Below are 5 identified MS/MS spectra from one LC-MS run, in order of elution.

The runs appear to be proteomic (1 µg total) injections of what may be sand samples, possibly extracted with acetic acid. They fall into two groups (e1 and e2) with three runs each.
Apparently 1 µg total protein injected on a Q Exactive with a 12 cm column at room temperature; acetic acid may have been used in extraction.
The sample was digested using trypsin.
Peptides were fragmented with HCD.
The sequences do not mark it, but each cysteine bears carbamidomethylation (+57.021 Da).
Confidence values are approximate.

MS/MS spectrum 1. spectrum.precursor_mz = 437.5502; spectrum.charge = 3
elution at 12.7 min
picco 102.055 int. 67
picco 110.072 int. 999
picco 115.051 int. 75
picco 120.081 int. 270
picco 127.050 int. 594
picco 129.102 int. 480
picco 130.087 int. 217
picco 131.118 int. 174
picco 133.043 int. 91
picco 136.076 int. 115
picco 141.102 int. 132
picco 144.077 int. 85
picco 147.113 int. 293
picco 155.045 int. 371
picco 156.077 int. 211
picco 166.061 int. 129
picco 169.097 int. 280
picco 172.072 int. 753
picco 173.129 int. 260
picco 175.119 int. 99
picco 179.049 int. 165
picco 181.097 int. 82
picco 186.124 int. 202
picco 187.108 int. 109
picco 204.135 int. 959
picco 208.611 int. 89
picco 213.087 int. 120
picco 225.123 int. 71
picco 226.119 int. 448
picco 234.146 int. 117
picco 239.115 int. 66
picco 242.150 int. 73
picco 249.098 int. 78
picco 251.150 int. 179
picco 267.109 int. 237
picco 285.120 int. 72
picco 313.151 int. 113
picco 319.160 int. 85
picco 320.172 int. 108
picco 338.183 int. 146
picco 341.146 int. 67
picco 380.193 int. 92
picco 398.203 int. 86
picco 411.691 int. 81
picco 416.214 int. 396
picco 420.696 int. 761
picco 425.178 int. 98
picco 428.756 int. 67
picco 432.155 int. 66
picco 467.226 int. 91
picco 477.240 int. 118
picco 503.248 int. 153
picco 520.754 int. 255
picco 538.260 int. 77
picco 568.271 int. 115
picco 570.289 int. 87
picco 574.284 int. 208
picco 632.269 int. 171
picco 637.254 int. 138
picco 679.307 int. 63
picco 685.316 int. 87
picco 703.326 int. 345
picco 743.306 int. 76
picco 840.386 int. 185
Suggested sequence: GNVSIHEASPDGK
Confidence: 99%
Monoisotopic mass: 1309.6262 Da | Precursor neutral mass: 1309.629 Da
Peaks accounted for:
picco 102.055 int. 67 imm. E
picco 110.072 int. 999 imm. H
picco 115.051 int. 75 n/a
picco 120.081 int. 270 n/a
picco 127.050 int. 594 n/a
picco 129.102 int. 480 y1-H2O
picco 130.087 int. 217 y1-NH3
picco 131.118 int. 174 n/a
picco 133.043 int. 91 n/a
picco 136.076 int. 115 n/a
picco 141.102 int. 132 n/a
picco 144.077 int. 85 a2
picco 147.113 int. 293 y1
picco 155.045 int. 371 b2-NH3
picco 156.077 int. 211 n/a
picco 166.061 int. 129 n/a
picco 169.097 int. 280 n/a
picco 172.072 int. 753 b2
picco 173.129 int. 260 n/a
picco 175.119 int. 99 n/a
picco 179.049 int. 165 n/a
picco 181.097 int. 82 n/a
picco 186.124 int. 202 y2-H2O
picco 187.108 int. 109 y2-NH3
picco 204.135 int. 959 y2
picco 208.611 int. 89 y4^2+
picco 213.087 int. 120 int(PD)
picco 225.123 int. 71 n/a
picco 226.119 int. 448 n/a
picco 234.146 int. 117 n/a
picco 239.115 int. 66 int(HE-CO)
picco 242.150 int. 73 n/a
picco 249.098 int. 78 int(HE-H2O)
picco 251.150 int. 179 int(IH)
picco 267.109 int. 237 int(HE)
picco 285.120 int. 72 n/a
picco 313.151 int. 113 n/a
picco 319.160 int. 85 y3
picco 320.172 int. 108 int(SIH-H2O)
picco 338.183 int. 146 int(SIH)
picco 341.146 int. 67 b4-NH3
picco 380.193 int. 92 int(IHE)
picco 398.203 int. 86 y4-H2O
picco 411.691 int. 81 y8-H2O^2+
picco 416.214 int. 396 y4
picco 420.696 int. 761 y8^2+
picco 425.178 int. 98 int(HEAS)
picco 428.756 int. 67 n/a
picco 432.155 int. 66 n/a
picco 467.226 int. 91 int(SIHE)
picco 477.240 int. 118 y9^2+
picco 503.248 int. 153 y5
picco 520.754 int. 255 y10^2+
picco 538.260 int. 77 n/a
picco 568.271 int. 115 n/a
picco 570.289 int. 87 y11^2+
picco 574.284 int. 208 y6
picco 632.269 int. 171 n/a
picco 637.254 int. 138 n/a
picco 679.307 int. 63 n/a
picco 685.316 int. 87 y7-H2O
picco 703.326 int. 345 y7
picco 743.306 int. 76 n/a
picco 840.386 int. 185 y8

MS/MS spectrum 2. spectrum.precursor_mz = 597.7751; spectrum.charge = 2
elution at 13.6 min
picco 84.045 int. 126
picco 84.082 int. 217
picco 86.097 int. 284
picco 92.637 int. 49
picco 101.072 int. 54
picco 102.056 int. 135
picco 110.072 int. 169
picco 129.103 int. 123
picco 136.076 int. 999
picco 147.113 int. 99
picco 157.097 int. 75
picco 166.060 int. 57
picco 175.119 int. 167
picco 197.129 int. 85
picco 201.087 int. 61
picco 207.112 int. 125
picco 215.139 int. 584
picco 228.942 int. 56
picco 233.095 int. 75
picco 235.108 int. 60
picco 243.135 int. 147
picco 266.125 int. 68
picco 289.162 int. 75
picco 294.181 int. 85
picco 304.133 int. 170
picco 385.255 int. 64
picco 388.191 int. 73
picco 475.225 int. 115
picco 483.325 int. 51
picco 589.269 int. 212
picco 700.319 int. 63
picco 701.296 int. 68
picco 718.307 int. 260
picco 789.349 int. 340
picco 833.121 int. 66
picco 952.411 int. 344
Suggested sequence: EIYAENGENR
Confidence: 99%
Monoisotopic mass: 1193.5313 Da | Precursor neutral mass: 1193.536 Da
Peaks accounted for:
picco 84.045 int. 126 imm. E-H2O
picco 84.082 int. 217 n/a
picco 86.097 int. 284 imm. L/I
picco 92.637 int. 49 n/a
picco 101.072 int. 54 n/a
picco 102.056 int. 135 a1
picco 110.072 int. 169 n/a
picco 129.103 int. 123 n/a
picco 136.076 int. 999 imm. Y
picco 147.113 int. 99 n/a
picco 157.097 int. 75 n/a
picco 166.060 int. 57 n/a
picco 175.119 int. 167 y1
picco 197.129 int. 85 n/a
picco 201.087 int. 61 int(AE)
picco 207.112 int. 125 int(YA-CO)
picco 215.139 int. 584 a2
picco 228.942 int. 56 n/a
picco 233.095 int. 75 n/a
picco 235.108 int. 60 int(YA)
picco 243.135 int. 147 b2
picco 266.125 int. 68 n/a
picco 289.162 int. 75 y2
picco 294.181 int. 85 n/a
picco 304.133 int. 170 n/a
picco 385.255 int. 64 n/a
picco 388.191 int. 73 b3-H2O
picco 475.225 int. 115 y4
picco 483.325 int. 51 n/a
picco 589.269 int. 212 y5
picco 700.319 int. 63 n/a
picco 701.296 int. 68 n/a
picco 718.307 int. 260 y6
picco 789.349 int. 340 y7
picco 833.121 int. 66 n/a
picco 952.411 int. 344 y8

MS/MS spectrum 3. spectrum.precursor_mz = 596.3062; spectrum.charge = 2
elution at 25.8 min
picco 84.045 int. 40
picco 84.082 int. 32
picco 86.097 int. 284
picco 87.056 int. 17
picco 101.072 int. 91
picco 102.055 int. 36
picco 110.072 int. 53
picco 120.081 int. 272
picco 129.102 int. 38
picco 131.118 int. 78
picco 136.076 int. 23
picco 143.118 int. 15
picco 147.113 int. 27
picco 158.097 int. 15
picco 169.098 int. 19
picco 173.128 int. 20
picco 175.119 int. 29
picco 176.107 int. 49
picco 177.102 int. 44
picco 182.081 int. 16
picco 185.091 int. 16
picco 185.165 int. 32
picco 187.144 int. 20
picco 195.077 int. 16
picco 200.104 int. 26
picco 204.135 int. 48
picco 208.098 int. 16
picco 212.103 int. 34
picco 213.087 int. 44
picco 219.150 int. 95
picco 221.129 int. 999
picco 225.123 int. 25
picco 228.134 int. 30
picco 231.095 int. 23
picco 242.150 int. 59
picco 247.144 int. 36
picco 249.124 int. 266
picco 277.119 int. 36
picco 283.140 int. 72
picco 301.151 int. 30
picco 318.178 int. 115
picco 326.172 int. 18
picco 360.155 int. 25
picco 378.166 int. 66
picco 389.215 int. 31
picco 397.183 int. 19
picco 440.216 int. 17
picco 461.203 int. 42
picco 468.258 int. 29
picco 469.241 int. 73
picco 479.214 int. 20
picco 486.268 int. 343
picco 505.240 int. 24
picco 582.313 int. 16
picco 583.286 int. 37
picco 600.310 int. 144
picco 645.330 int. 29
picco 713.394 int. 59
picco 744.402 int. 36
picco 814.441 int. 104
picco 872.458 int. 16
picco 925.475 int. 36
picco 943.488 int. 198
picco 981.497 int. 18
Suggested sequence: TFETINPANGK
Confidence: 99%
Monoisotopic mass: 1190.5932 Da | Precursor neutral mass: 1190.598 Da
Peaks accounted for:
picco 84.045 int. 40 imm. E-H2O
picco 84.082 int. 32 imm. K-NH3
picco 86.097 int. 284 imm. L/I
picco 87.056 int. 17 imm. N
picco 101.072 int. 91 n/a
picco 102.055 int. 36 imm. E
picco 110.072 int. 53 n/a
picco 120.081 int. 272 imm. F
picco 129.102 int. 38 y1-H2O
picco 131.118 int. 78 n/a
picco 136.076 int. 23 n/a
picco 143.118 int. 15 n/a
picco 147.113 int. 27 y1
picco 158.097 int. 15 n/a
picco 169.098 int. 19 int(PA)
picco 173.128 int. 20 n/a
picco 175.119 int. 29 n/a
picco 176.107 int. 49 n/a
picco 177.102 int. 44 n/a
picco 182.081 int. 16 n/a
picco 185.091 int. 16 n/a
picco 185.165 int. 32 n/a
picco 187.144 int. 20 n/a
picco 195.077 int. 16 n/a
picco 200.104 int. 26 n/a
picco 204.135 int. 48 y2
picco 208.098 int. 16 n/a
picco 212.103 int. 34 int(NP)
picco 213.087 int. 44 int(ET-H2O)
picco 219.150 int. 95 n/a
picco 221.129 int. 999 a2
picco 225.123 int. 25 n/a
picco 228.134 int. 30 int(IN)
picco 231.095 int. 23 int(ET)
picco 242.150 int. 59 n/a
picco 247.144 int. 36 n/a
picco 249.124 int. 266 b2
picco 277.119 int. 36 int(FE)
picco 283.140 int. 72 int(NPA)
picco 301.151 int. 30 y3-NH3
picco 318.178 int. 115 y3
picco 326.172 int. 18 n/a
picco 360.155 int. 25 b3-H2O
picco 378.166 int. 66 b3
picco 389.215 int. 31 y4
picco 397.183 int. 19 int(NPAN)
picco 440.216 int. 17 n/a
picco 461.203 int. 42 b4-H2O
picco 468.258 int. 29 n/a
picco 469.241 int. 73 y5-NH3
picco 479.214 int. 20 b4
picco 486.268 int. 343 y5
picco 505.240 int. 24 n/a
picco 582.313 int. 16 n/a
picco 583.286 int. 37 y6-NH3
picco 600.310 int. 144 y6
picco 645.330 int. 29 n/a
picco 713.394 int. 59 y7
picco 744.402 int. 36 n/a
picco 814.441 int. 104 y8
picco 872.458 int. 16 n/a
picco 925.475 int. 36 y9-H2O
picco 943.488 int. 198 y9
picco 981.497 int. 18 n/a

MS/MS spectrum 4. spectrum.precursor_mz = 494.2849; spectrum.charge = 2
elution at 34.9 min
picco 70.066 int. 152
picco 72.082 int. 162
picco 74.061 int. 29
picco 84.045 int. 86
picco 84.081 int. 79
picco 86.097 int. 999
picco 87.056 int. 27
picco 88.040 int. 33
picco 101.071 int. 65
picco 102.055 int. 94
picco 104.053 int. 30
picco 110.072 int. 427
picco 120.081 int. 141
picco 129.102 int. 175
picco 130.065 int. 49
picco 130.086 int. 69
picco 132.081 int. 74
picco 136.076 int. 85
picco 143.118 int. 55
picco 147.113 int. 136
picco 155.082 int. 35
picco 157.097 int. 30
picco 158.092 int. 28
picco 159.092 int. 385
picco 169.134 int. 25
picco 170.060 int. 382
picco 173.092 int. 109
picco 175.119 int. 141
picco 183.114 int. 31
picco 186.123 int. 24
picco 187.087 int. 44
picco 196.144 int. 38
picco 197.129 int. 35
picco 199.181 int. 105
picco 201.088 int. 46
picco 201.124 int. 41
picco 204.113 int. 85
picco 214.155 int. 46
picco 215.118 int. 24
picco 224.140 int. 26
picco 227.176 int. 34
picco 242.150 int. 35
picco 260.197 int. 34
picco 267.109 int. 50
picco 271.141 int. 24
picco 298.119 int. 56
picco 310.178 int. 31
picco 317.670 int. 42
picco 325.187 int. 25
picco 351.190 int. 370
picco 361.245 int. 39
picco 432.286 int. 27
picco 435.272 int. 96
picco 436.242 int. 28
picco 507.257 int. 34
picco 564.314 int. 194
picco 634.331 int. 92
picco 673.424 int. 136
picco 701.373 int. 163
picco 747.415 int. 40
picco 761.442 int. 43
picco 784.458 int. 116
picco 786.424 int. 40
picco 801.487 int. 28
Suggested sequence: WQGALATIK
Confidence: 99%
Monoisotopic mass: 986.5549 Da | Precursor neutral mass: 986.555 Da
Peaks accounted for:
picco 70.066 int. 152 n/a
picco 72.082 int. 162 n/a
picco 74.061 int. 29 imm. T
picco 84.045 int. 86 imm. Q-NH3
picco 84.081 int. 79 imm. K-NH3
picco 86.097 int. 999 imm. L/I
picco 87.056 int. 27 n/a
picco 88.040 int. 33 n/a
picco 101.071 int. 65 imm. Q
picco 102.055 int. 94 n/a
picco 104.053 int. 30 n/a
picco 110.072 int. 427 n/a
picco 120.081 int. 141 n/a
picco 129.102 int. 175 y1-H2O
picco 130.065 int. 49 n/a
picco 130.086 int. 69 y1-NH3
picco 132.081 int. 74 n/a
picco 136.076 int. 85 n/a
picco 143.118 int. 55 n/a
picco 147.113 int. 136 y1
picco 155.082 int. 35 n/a
picco 157.097 int. 30 n/a
picco 158.092 int. 28 n/a
picco 159.092 int. 385 imm. W
picco 169.134 int. 25 n/a
picco 170.060 int. 382 n/a
picco 173.092 int. 109 n/a
picco 175.119 int. 141 n/a
picco 183.114 int. 31 n/a
picco 186.123 int. 24 n/a
picco 187.087 int. 44 n/a
picco 196.144 int. 38 n/a
picco 197.129 int. 35 n/a
picco 199.181 int. 105 n/a
picco 201.088 int. 46 n/a
picco 201.124 int. 41 n/a
picco 204.113 int. 85 n/a
picco 214.155 int. 46 n/a
picco 215.118 int. 24 n/a
picco 224.140 int. 26 n/a
picco 227.176 int. 34 n/a
picco 242.150 int. 35 int(GAL)
picco 260.197 int. 34 y2
picco 267.109 int. 50 n/a
picco 271.141 int. 24 n/a
picco 298.119 int. 56 b2-NH3
picco 310.178 int. 31 n/a
picco 317.670 int. 42 n/a
picco 325.187 int. 25 n/a
picco 351.190 int. 370 n/a
picco 361.245 int. 39 y3
picco 432.286 int. 27 y4
picco 435.272 int. 96 n/a
picco 436.242 int. 28 n/a
picco 507.257 int. 34 n/a
picco 564.314 int. 194 n/a
picco 634.331 int. 92 n/a
picco 673.424 int. 136 y7
picco 701.373 int. 163 n/a
picco 747.415 int. 40 n/a
picco 761.442 int. 43 n/a
picco 784.458 int. 116 y8-NH3
picco 786.424 int. 40 n/a
picco 801.487 int. 28 y8

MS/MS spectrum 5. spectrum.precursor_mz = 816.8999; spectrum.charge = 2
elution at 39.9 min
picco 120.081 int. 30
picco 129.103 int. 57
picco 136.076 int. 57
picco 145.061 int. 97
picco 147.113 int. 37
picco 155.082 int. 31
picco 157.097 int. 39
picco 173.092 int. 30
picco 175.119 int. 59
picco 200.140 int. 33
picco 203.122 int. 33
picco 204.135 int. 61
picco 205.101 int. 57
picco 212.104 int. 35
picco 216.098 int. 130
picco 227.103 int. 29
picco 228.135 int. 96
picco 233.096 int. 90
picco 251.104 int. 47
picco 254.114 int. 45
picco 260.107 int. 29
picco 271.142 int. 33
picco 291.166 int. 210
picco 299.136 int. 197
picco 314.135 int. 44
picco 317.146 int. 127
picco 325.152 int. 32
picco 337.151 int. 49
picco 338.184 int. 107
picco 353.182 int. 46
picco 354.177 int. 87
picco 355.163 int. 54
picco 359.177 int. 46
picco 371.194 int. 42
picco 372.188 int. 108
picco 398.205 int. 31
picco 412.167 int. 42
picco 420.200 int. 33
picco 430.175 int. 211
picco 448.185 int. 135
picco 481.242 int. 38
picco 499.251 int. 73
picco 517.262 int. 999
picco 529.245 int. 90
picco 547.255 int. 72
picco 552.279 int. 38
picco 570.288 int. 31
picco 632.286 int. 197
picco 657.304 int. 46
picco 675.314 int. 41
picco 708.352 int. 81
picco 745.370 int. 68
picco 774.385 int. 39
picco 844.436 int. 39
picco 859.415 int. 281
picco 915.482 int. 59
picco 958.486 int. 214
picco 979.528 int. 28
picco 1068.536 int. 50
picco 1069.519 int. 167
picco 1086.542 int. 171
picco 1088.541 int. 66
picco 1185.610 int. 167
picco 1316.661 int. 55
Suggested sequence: SGATMVQVNIDPESGK
Confidence: 99%
Monoisotopic mass: 1631.7825 Da | Precursor neutral mass: 1631.785 Da
Peaks accounted for:
picco 120.081 int. 30 n/a
picco 129.103 int. 57 y1-H2O
picco 136.076 int. 57 n/a
picco 145.061 int. 97 b2
picco 147.113 int. 37 y1
picco 155.082 int. 31 int(AT-H2O)
picco 157.097 int. 39 n/a
picco 173.092 int. 30 int(AT)
picco 175.119 int. 59 n/a
picco 200.140 int. 33 int(VQ-CO)
picco 203.122 int. 33 n/a
picco 204.135 int. 61 y2
picco 205.101 int. 57 int(TM-CO)
picco 212.104 int. 35 n/a
picco 216.098 int. 130 b3
picco 227.103 int. 29 int(PE)
picco 228.135 int. 96 int(VQ)
picco 233.096 int. 90 int(TM)
picco 251.104 int. 47 n/a
picco 254.114 int. 45 n/a
picco 260.107 int. 29 n/a
picco 271.142 int. 33 n/a
picco 291.166 int. 210 y3
picco 299.136 int. 197 b4-H2O
picco 314.135 int. 44 int(PES)
picco 317.146 int. 127 b4
picco 325.152 int. 32 n/a
picco 337.151 int. 49 n/a
picco 338.184 int. 107 n/a
picco 353.182 int. 46 n/a
picco 354.177 int. 87 n/a
picco 355.163 int. 54 n/a
picco 359.177 int. 46 int(MVQ)
picco 371.194 int. 42 n/a
picco 372.188 int. 108 n/a
picco 398.205 int. 31 n/a
picco 412.167 int. 42 n/a
picco 420.200 int. 33 n/a
picco 430.175 int. 211 b5-H2O
picco 448.185 int. 135 b5
picco 481.242 int. 38 n/a
picco 499.251 int. 73 y5-H2O
picco 517.262 int. 999 y5
picco 529.245 int. 90 b6-H2O
picco 547.255 int. 72 b6
picco 552.279 int. 38 n/a
picco 570.288 int. 31 n/a
picco 632.286 int. 197 y6
picco 657.304 int. 46 b7-H2O
picco 675.314 int. 41 b7
picco 708.352 int. 81 n/a
picco 745.370 int. 68 y7
picco 774.385 int. 39 b8
picco 844.436 int. 39 n/a
picco 859.415 int. 281 y8
picco 915.482 int. 59 n/a
picco 958.486 int. 214 y9
picco 979.528 int. 28 n/a
picco 1068.536 int. 50 y10-H2O
picco 1069.519 int. 167 y10-NH3
picco 1086.542 int. 171 y10
picco 1088.541 int. 66 n/a
picco 1185.610 int. 167 y11
picco 1316.661 int. 55 y12